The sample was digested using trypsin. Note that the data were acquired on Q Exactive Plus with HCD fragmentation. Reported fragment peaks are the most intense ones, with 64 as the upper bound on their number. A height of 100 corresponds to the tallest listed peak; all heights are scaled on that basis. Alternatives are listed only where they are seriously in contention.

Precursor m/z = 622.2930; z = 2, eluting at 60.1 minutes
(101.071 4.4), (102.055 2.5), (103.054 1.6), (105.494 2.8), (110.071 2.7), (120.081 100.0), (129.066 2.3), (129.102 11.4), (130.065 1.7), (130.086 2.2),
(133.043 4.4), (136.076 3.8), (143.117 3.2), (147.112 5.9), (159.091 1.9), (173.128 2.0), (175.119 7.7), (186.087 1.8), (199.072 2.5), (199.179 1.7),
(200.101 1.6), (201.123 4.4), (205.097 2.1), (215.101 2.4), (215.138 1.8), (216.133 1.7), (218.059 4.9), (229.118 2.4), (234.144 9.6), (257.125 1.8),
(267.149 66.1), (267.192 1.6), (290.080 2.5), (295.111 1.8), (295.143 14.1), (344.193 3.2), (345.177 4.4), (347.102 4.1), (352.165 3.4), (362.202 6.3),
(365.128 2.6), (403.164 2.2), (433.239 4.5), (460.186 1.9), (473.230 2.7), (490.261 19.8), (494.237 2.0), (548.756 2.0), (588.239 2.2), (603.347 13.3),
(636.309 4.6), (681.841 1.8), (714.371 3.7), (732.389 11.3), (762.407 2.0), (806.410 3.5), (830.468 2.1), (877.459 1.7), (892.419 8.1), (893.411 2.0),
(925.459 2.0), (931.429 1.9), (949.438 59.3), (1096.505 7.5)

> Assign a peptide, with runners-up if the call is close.
FFGC[+57.0215]ELGAQSK
Match confidence: 0.99

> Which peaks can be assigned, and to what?
F immonium (120.081), a2+ (267.149), y9+ (949.438), y5+ (490.261), b2+ (295.143), y6+ (603.347), y1-H2O+ (129.102), y7+ (732.389), y2+ (234.144), y8+ (892.419), y10+ (1096.505), y3+ (362.202), y1+ (147.112), int GC[+57.0215] (218.059), y4+ (433.239), y3-NH3+ (345.177), C(cam) immonium (133.043), Q immonium (101.071), int GC[+57.0215]E (347.102), y7-H2O+ (714.371), b3+ (352.165), y3-H2O+ (344.193), y5-NH3+ (473.230), int FGC[+57.0215] (365.128), int C[+57.0215]E (290.080), E immonium (102.055), int GA (129.066), y1-NH3+ (130.086), int C[+57.0215]EL (403.164), int FG (205.097), y10++ (548.756), y9-H2O+ (931.429), int GC[+57.0215]EL (460.186), int GAQ (257.125), y2-H2O+ (216.133), int AQ (200.101)